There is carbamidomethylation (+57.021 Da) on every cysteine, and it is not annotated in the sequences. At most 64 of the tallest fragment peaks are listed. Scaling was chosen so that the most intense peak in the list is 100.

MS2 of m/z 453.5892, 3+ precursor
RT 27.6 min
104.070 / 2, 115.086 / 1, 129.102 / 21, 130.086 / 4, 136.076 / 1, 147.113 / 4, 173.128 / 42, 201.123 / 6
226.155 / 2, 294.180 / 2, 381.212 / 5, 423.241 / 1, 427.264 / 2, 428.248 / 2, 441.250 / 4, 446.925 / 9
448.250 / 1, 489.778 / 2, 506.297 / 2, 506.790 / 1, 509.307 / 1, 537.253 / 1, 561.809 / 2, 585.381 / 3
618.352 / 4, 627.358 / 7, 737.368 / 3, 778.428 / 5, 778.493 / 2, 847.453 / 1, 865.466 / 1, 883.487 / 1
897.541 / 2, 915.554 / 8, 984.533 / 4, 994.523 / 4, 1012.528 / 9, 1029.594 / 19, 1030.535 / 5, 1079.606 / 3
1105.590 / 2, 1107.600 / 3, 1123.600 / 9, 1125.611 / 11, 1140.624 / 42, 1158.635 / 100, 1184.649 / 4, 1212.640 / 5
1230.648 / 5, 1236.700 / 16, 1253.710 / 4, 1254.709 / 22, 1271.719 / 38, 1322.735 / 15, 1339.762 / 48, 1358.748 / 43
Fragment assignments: y1 (147.11), y2 (294.18), y3 (381.21), y4 (509.31), y6 (778.49), y7 (915.55), y8 (1029.59), y9 (1158.64), y10 (1271.72), b2 (201.12), b6 (737.37), b8 2+ (489.78), b10 (1212.64), y1-H2O (129.10), y1-NH3 (130.09), y7-H2O (897.54), y8-H2O 2+ (506.30), y8-NH3 2+ (506.79), y9-H2O (1140.62), y10-H2O (1253.71), y10-H2O 2+ (627.36), a2 (173.13), a10 (1184.65), prec (1358.75), int(ENHR) (537.25)
Plausible peptides:
1. SLENHRIKSFK, almost certain, 99%
Error: -0.6 ppm; Intensity explained: 65%; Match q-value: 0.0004; Observed mass: 1357.746 Da; Stretches of unproven order: none

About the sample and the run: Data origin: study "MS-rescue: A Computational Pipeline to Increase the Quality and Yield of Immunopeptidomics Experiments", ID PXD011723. The sample is from Homo sapiens. Immunopeptidomics of the Jurkat T-cell leukemia line, in which HLA class I peptides were isolated after cell lysis with different detergents at concentrations above or below their critical micelle concentration. The data serve to test a computational pipeline that refines peptide-spectrum assignment using the HLA allele binding specificities of the cell line. Sample details: strain: Jurkat; material: cells; health: T-cell acute lymphoblastic leukemia; treatment: lysis with Triton X-100; dose: 0.113% (w/v); detergent concentration: high relative to critical micelle concentration; extract: HLA class I immunoprecipitation (W6/32); fraction: pooled odd fractions. The spectra come from peptides that were not subjected to protease digestion. Mass spectrometer used: Orbitrap Fusion Lumos.